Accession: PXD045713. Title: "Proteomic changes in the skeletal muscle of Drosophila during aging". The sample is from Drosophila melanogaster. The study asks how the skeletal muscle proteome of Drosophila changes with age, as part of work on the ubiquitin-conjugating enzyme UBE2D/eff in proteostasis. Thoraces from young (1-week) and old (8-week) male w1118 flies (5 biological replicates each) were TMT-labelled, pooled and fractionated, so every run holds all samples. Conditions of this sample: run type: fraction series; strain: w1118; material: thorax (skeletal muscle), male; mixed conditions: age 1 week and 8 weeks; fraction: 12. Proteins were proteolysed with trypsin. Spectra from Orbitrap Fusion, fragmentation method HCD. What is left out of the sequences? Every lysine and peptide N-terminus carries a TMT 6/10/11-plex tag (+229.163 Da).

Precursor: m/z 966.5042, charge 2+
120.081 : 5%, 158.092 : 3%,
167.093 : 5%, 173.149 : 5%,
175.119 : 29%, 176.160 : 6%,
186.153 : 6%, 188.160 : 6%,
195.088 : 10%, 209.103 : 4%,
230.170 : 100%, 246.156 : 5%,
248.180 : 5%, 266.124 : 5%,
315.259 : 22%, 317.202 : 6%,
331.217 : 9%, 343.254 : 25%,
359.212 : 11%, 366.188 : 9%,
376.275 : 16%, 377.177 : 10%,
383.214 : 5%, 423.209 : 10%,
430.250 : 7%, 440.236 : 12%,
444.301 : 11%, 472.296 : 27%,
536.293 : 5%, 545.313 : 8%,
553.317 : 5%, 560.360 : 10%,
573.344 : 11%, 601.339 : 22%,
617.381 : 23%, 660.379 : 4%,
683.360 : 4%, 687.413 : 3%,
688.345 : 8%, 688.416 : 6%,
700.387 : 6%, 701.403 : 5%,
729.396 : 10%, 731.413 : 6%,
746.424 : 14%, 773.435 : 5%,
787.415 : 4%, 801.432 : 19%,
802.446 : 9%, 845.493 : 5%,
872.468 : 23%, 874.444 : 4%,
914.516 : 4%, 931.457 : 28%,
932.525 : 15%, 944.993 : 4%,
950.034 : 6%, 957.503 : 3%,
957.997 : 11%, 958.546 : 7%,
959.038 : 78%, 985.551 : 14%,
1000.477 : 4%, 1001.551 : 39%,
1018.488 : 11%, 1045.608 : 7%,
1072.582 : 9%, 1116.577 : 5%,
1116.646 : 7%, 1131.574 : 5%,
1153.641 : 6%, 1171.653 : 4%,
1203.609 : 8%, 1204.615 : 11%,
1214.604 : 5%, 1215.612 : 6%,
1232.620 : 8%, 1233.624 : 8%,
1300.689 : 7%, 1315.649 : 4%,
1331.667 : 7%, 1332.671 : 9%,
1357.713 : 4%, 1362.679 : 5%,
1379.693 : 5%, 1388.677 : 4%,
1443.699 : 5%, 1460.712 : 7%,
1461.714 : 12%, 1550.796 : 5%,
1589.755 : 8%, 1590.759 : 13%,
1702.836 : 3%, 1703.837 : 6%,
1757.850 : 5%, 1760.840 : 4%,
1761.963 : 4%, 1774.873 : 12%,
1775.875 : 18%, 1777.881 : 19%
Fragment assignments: 120.081 [F immonium], 158.092 [y_1-NH3], 175.119 [y_1], 230.170 [cleaved tag], 246.156 [y_2], 266.124 [int GHA], 315.259 [a_1], 343.254 [b_1], 366.188 [y_3-NH3], 383.214 [y_3], 423.209 [y_4-NH3], 440.236 [y_4], 444.301 [a_2], 472.296 [b_2], 536.293 [y_5-NH3], 553.317 [y_5], 573.344 [a_3], 601.339 [b_3], 683.360 [y_6-NH3], 700.387 [y_6], 701.403 [a_4], 729.396 [b_4], 801.432 [y_7], 914.516 [y_8], 931.457 [b_6], 957.503 [precursor-H2O^2+], 957.997 [precursor-NH3^2+], 1000.477 [b_7-H2O], 1001.551 [y_9], 1018.488 [b_7], 1116.577 [y_10], 1131.574 [b_8], 1203.609 [y_11], 1204.615 [y_11 iso1], 1214.604 [b_9-H2O], 1215.612 [b_9-H2O iso1], 1232.620 [b_9], 1233.624 [b_9 iso1], 1331.667 [y_12], 1332.671 [y_12 iso1], 1379.693 [b_10], 1460.712 [y_13], 1461.714 [y_13 iso1], 1589.755 [y_14], 1590.759 [y_14 iso1]
Sequence: LEEQSDSLTFIGHAR
How sure: 0.99
Modified residues: only the fixed ones; Monoisotopic mass: 1930.9951 Da; Error: -0.7 ppm; Bond coverage: 14 of 14; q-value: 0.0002; Residues the ladder does not order: none